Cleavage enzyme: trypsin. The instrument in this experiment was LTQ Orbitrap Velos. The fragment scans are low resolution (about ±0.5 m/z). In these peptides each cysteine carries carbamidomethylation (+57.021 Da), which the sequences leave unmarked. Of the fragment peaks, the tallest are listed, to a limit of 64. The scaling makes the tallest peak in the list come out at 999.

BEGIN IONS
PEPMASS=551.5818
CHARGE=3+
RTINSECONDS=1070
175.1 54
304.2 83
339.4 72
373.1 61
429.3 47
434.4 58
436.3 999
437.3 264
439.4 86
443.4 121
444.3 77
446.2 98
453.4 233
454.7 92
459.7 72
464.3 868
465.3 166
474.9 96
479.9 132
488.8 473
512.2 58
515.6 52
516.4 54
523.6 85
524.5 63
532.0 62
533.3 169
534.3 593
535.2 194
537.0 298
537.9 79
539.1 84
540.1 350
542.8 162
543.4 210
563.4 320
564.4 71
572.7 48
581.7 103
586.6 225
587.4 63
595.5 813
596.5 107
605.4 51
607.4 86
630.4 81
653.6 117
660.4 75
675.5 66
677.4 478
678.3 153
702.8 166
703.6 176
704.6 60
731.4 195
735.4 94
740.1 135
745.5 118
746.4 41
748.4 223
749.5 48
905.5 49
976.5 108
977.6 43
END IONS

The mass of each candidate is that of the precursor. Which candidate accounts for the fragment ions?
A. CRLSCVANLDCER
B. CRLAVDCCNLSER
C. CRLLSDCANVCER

C, CRLLSDCANVCER.

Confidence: almost certain, 99%
Peaks accounted for: y1 = 175.1; y2 = 304.2; y5²⁺ = 339.4; b7²⁺ = 453.4; y7²⁺ = 454.7; y3 = 464.3; y3 iso1 = 465.3; b8-H2O²⁺ = 479.9; b8²⁺ = 488.8; b9-H2O²⁺ = 537.0; b4 = 543.4; y4 = 563.4; y4 iso1 = 564.4; b10²⁺ = 595.5; b5 = 630.4; b11²⁺ = 675.5; y5 = 677.4; y5 iso1 = 678.3; b12²⁺ = 740.1; b6 = 745.5; b6 iso1 = 746.4; y6 = 748.4; y6 iso1 = 749.5; b7 = 905.5; b8 = 976.5; b8 iso1 = 977.6